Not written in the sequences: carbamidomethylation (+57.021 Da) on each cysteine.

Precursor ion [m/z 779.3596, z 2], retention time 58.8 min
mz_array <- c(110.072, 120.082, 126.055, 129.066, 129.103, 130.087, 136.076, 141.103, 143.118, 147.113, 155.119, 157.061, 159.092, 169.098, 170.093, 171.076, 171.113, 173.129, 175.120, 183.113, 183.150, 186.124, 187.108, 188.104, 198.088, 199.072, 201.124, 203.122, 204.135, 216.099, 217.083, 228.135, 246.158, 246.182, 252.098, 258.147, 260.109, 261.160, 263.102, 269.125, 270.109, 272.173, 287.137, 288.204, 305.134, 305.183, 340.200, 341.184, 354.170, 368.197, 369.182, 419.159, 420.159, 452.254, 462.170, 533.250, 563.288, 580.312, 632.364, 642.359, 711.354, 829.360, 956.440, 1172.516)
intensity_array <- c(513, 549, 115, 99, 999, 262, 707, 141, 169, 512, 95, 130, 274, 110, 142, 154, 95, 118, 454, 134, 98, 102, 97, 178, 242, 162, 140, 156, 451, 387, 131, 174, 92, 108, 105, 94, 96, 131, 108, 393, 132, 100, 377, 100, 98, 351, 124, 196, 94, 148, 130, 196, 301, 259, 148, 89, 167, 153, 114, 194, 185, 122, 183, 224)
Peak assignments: imm(F) 120.082; y1-H2O 129.103; y1-NH3 130.087; internal-AV-CO 143.118; y1 147.113; internal-AV 171.113; y2-H2O 186.124; y2-NH3 187.108; a2 188.104; b2-H2O 198.088; b2-NH3 199.072; y2 204.135; b2 216.099; internal-SE 217.083; internal-SAV 258.147; internal-MQ 260.109; b3-H2O 269.125; b3-NH3 270.109; b3 287.137; y3 305.183; b4-H2O 368.197; b4-NH3 369.182; y4 452.254; internal-SENM 462.170; y5-NH3 563.288; y5 580.312; y6 711.354; b8-H2O 829.360; y8 956.440; y10 1172.516
Ranked matches:
* QSAVSENMMQFTGK (0.99)
Mods: none
Elemental formula: C64H104N18O23S2
Calculated monoisotopic mass: 1556.6963 Da
Precursor error: +5.3 ppm
Backbone bonds with an ion: 10 of 13
Organism: Kuenenia stuttgartiensis

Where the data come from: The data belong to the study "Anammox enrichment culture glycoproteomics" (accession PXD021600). Species listed for the study: Candidatus Kuenenia stuttgartensis and Candidatus Brocadia sapporoensis. Sample conditions: material: enrichment culture biomass. enzyme=trypsin. The peptide ions were fragmented by HCD; the mass spectrometer was Q Exactive.